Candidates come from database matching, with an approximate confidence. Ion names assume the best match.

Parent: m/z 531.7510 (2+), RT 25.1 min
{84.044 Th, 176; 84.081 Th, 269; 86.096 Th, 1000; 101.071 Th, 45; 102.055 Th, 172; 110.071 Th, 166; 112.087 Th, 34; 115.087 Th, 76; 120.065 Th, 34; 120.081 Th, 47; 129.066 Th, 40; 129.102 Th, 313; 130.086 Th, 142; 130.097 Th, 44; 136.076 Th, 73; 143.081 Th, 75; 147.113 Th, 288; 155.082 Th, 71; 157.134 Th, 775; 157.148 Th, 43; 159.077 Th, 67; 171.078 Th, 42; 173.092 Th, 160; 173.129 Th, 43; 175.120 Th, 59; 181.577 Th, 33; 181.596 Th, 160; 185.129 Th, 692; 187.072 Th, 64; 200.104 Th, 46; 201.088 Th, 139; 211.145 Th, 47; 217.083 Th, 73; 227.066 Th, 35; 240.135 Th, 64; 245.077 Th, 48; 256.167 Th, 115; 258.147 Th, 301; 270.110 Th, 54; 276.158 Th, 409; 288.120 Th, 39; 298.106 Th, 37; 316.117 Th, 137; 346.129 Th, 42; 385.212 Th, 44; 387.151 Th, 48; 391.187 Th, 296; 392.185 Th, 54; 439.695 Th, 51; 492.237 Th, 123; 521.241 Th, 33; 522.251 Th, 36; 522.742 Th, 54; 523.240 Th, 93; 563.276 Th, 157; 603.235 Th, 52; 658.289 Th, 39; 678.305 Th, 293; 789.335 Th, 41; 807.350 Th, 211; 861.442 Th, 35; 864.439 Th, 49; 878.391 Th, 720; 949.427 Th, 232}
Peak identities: 147.11 -> y1 +K | 276.16 -> y2 +E | 391.19 -> y3 +N[Deamidated] | 492.24 -> y4 +T | 563.28 -> y5 +A | 678.31 -> y6 +D | 807.35 -> y7 +E | 878.39 -> y8 +A | 439.70 -> y8^2 | 949.43 -> y9 +A | 185.13 -> b2 +LA | 256.17 -> b3 +A | 385.21 -> b4 +E | 129.10 -> y1-18 | 130.09 -> y1-17 | 258.15 -> y2-18 | 789.34 -> y7-18 | 157.13 -> a2 | 522.74 -> precursor-18^2 | 523.24 -> precursor-17^2 | 115.09 -> internal AA-28 | 143.08 -> internal AA | 155.08 -> internal AT-18 | 159.08 -> internal DA-28 | 173.09 -> internal AT | 187.07 -> internal DA | 201.09 -> internal AE | 217.08 -> internal TN[Deamidated] | 270.11 -> internal DAT-18 | 288.12 -> internal DAT | 298.11 -> internal AED-18 | 316.12 -> internal AED | 346.13 -> internal TN[Deamidated]E | 84.04 -> immonium E-18 | 84.08 -> immonium K-17 | 86.10 -> immonium L/I | 102.06 -> immonium E
Suggested sequence: LAAEDATN[Deamidated]EK (99%)
Mods: deamidation on N8; Error: -0.2 ppm; Matched intensity: 85%; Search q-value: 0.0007; From protein: Neurofilament light polypeptide (NEFL, P07196); Residues: 148-157; Residues whose order the peaks leave open: none

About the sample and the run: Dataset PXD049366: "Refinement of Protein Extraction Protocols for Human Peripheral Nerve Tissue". The sample originates from Homo sapiens. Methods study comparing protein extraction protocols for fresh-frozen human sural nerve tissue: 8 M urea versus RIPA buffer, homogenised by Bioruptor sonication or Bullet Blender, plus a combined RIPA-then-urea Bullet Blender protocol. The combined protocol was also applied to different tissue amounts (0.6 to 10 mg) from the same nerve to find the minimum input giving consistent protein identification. Conditions of this sample: material: sural nerve tissue, fresh frozen; extract: RIPA buffer then 8 M urea, Bullet Blender; dose: 10000 µg tissue. Proteins were cut into peptides with trypsin. Run on Orbitrap Eclipse, fragmented with HCD.